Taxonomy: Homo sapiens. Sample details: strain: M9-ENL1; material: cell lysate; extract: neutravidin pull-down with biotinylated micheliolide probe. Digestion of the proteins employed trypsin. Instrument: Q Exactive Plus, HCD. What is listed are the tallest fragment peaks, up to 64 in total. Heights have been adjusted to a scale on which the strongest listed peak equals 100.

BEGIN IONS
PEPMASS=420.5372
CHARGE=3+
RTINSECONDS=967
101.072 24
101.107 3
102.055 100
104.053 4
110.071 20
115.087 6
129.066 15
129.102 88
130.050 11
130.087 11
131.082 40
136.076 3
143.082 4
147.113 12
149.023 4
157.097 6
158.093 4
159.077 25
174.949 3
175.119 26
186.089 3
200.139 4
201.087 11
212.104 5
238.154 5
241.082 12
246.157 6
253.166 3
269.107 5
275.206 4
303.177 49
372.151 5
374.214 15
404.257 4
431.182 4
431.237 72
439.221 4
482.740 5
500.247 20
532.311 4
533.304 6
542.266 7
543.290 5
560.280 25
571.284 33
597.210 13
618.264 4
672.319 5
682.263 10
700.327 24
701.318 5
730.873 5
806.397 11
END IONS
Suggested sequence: KAEGGGAEEGAGAR [firm]
Calculated monoisotopic mass: 1258.5902 Da; Error: -0.3 ppm; Intensity explained: 49%; Cleavages seen: 9 of 13; Precursor neutral mass: 1258.590 Da; Order taken from the database: K1-A2, E3-G6
Assigned peaks:
a1: 101.107
immonium E: 102.055
y1-NH3: 158.093
y1: 175.119
internal-GGA: 186.089
b2: 200.139
y2: 246.157
y3: 303.177
y4: 374.214
y5: 431.237
b6: 500.247
y6-H2O: 542.266
a7: 543.290
y6: 560.280
b7: 571.284
b8: 700.327